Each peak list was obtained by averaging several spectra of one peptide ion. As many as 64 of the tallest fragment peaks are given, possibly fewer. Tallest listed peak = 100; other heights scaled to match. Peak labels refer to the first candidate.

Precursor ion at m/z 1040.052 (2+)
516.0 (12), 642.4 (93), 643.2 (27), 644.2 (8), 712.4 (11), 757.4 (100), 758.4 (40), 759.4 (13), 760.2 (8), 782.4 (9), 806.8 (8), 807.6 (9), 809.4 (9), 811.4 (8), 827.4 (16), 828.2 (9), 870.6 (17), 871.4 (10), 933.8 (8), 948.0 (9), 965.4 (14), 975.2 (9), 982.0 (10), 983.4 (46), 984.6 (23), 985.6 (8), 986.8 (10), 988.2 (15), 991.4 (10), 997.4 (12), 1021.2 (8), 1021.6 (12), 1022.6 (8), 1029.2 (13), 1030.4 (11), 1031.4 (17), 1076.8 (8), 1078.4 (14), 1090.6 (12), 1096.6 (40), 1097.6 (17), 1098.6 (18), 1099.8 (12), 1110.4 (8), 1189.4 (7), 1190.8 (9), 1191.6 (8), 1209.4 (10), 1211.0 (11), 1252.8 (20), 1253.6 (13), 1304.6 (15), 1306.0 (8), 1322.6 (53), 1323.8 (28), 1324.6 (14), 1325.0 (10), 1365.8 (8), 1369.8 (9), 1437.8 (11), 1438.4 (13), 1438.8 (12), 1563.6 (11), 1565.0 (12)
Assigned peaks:
m/z 642.4: y5+
m/z 757.4: y6+
m/z 870.6: y7+
m/z 1252.8: y11+
m/z 516.0: b5+
m/z 712.4: b7+
m/z 827.4: b8+
m/z 1322.6: b13+
m/z 1437.8: b14+
m/z 809.4: b8-H2O+
m/z 965.4: b10-H2O+
m/z 1304.6: b13-H2O+
m/z 983.4: b10+ or y8+
m/z 1096.6: y9+ or b11+
m/z 1031.4: precursor-H2O++
m/z 758.4: y6+ 13C
m/z 871.4: y7+ 13C
ID: VDSVDPVDGVILIDPEQLR
Confidence: 0.90
Backbone bonds with an ion: 6 of 18
Residues the ladder does not order: V1-D5, P6-V7, G9-L12, P15-R19

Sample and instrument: Sample origin: Danio rerio. For these spectra the fragmentation method was CID. Fragment masses are of low resolution, good to about 0.5 m/z.